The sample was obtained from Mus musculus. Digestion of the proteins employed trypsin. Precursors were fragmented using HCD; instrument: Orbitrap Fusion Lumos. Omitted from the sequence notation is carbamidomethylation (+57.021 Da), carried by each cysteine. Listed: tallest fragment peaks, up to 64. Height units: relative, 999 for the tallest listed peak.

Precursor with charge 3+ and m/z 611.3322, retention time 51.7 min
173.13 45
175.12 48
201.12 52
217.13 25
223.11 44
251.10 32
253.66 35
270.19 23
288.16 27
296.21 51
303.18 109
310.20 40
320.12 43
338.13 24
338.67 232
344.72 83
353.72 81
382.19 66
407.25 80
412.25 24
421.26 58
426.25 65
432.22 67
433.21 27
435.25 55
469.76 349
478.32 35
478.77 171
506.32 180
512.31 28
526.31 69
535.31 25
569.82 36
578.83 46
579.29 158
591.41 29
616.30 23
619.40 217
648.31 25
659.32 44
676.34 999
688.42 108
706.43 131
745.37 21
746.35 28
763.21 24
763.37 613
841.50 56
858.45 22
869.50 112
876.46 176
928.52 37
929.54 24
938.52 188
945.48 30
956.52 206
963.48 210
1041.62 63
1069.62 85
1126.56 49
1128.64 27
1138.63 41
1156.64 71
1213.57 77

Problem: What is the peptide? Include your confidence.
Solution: IRHVISYSLSPFEQR
Confidence: 99%

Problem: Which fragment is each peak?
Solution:
| m/z | ion |
|---|---|
| 173.13 | internal-IS-28 |
| 175.12 | y1 |
| 201.12 | internal-IS |
| 223.11 | internal-SY-28 |
| 251.10 | internal-SY |
| 253.66 | b4^2 |
| 270.19 | b2 |
| 288.16 | internal-SLS |
| 303.18 | y2 |
| 310.20 | b5^2 |
| 320.12 | internal-SYS-18 |
| 338.13 | internal-SYS |
| 338.67 | y5^2 |
| 344.72 | b6-18^2 |
| 353.72 | b6^2 |
| 382.19 | y6^2 |
| 407.25 | b3 |
| 426.25 | b7-18^2 |
| 432.22 | y3 |
| 435.25 | b7^2 |
| 469.76 | b8-18^2 |
| 478.32 | a4 |
| 478.77 | b8^2 |
| 506.32 | b4 |
| 526.31 | b9-18^2 |
| 535.31 | b9^2 |
| 569.82 | b10-18^2 |
| 578.83 | b10^2 |
| 579.29 | y4 |
| 591.41 | a5 |
| 619.40 | b5 |
| 659.32 | y5-17 |
| 676.34 | y5 |
| 688.42 | b6-18 |
| 706.43 | b6 |
| 745.37 | y6-18 |
| 746.35 | y6-17 |
| 763.37 | y6 |
| 841.50 | a7 |
| 858.45 | y7-18 |
| 869.50 | b7 |
| 876.46 | y7 |
| 938.52 | b8-18 |
| 945.48 | y8-18 |
| 956.52 | b8 |
| 963.48 | y8 |
| 1041.62 | a9 |
| 1069.62 | b9 |
| 1126.56 | y9 |
| 1128.64 | a10 |
| 1138.63 | b10-18 |
| 1156.64 | b10 |
| 1213.57 | y10 |

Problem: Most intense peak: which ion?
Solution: The ion observed at m/z 676.34 is y5. It represents the last 5 residues (PFEQR), charge 1+.